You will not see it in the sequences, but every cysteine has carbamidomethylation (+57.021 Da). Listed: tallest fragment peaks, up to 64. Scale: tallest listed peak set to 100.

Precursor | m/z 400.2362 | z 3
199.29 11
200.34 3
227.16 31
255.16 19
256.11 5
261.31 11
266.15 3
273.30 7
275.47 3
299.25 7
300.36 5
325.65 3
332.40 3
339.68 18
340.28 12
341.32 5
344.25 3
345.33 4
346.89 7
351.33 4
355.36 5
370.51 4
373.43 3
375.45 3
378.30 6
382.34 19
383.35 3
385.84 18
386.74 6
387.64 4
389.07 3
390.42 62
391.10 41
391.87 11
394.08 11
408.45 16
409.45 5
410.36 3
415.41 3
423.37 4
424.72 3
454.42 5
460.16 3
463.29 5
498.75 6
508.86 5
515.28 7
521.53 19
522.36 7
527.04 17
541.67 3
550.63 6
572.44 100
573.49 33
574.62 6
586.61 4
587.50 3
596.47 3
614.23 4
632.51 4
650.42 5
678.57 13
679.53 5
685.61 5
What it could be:
  VRVPPELGFGK - 0.99
Modified residues: none; Molecular formula: C56H91N15O14; Theoretical neutral mass: 1197.6870 Da; Share of listed intensity explained: 28%; Bond coverage: 6 of 10; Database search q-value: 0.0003; Precursor neutral mass: 1197.687 Da
Fragment assignments: 351.33 = y3; 408.45 = y4; 521.53 = y5; 261.31 = y5(2+); 650.42 = y6; 355.36 = b3; 678.57 = b6; 339.68 = b6(2+); 527.04 = b10(2+); 390.42 = y4-18; 409.45 = y4 iso1; 522.36 = y5 iso1; 679.53 = b6 iso1

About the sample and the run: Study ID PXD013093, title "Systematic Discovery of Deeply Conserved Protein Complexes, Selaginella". Sample origin: Selaginella moellendorffii. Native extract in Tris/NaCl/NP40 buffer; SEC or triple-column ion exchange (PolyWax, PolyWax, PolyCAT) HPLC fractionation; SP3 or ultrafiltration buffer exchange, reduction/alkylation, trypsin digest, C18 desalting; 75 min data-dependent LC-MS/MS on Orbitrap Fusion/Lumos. Conditions of this sample: run type: fraction series; material: green tissue; extract: native protein extract, size exclusion chromatography; fraction: SEC fraction 30. The peptides come from proteins digested with trypsin. Spectra from Orbitrap Fusion Lumos. Fragment tolerance: 0.5 m/z.